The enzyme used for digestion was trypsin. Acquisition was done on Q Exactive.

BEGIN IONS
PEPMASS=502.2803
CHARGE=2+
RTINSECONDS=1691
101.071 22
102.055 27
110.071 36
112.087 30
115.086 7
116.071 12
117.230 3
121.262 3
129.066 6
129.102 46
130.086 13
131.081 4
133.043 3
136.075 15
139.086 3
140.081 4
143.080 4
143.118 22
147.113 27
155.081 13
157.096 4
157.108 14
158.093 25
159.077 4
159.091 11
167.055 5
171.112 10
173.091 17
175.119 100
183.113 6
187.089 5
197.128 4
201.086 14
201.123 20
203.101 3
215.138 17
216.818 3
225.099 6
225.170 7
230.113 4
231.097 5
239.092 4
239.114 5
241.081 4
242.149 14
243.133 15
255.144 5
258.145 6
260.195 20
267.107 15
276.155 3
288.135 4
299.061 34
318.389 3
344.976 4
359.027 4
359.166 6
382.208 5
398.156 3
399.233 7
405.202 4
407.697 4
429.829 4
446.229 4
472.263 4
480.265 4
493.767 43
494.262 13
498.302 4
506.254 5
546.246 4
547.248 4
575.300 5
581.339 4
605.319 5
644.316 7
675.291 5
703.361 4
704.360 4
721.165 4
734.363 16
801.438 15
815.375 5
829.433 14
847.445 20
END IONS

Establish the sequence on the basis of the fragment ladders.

The uncharged mass of the precursor at m/z 502.2803 (2+) is 1002.546 Da.

Beginning at water plus a proton (19.018), read the y ions from the C-terminus:
y1 175.119: +156.101 = R
y3 405.202: +230.083 = a gap (could be E + T, in either order)
y4 506.254: +101.052 = T
y5 605.319: +99.065 = V
y6 734.363: +129.044 = E
y7 847.445: +113.082 = L/I
Remainder from the last y ion to MH+: 156.11 = R

Start at 1.007 (a proton) and follow the b series from the N-terminus:
b ion 399.233: +398.226 = a stretch that the mass alone does not identify
b ion 498.302: +99.069 = V
b ion 829.433: +331.131 = a stretch that the mass alone does not identify
Delta mass, final b ion to full peptide (MH+ minus water): 156.11 = R

Combined: RLEVT<gap 230.083>R. These steps give only the mass of each gap. L is written for L/I.

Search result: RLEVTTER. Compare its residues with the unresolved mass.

TE accounts for the 230.083 gap (calc. 230.090).
Its calculated mass is 1002.546 Da, and the precursor gives 1002.546.

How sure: confident
Annotation: 175.119 y1, 493.767 precursor-NH3 2+, 112.087 Imm-R-NH3, 102.055 Imm-E, 158.093 y1-NH3, 847.445 y7, 734.363 y6, 801.438 a7, 157.108 y1-H2O, 829.433 b7, 399.233 b3, 359.166 y6-NH3 2+, 382.208 b3-NH3, 605.319 y5, 506.254 y4, 581.339 b5-H2O, 498.302 b4, 405.202 y3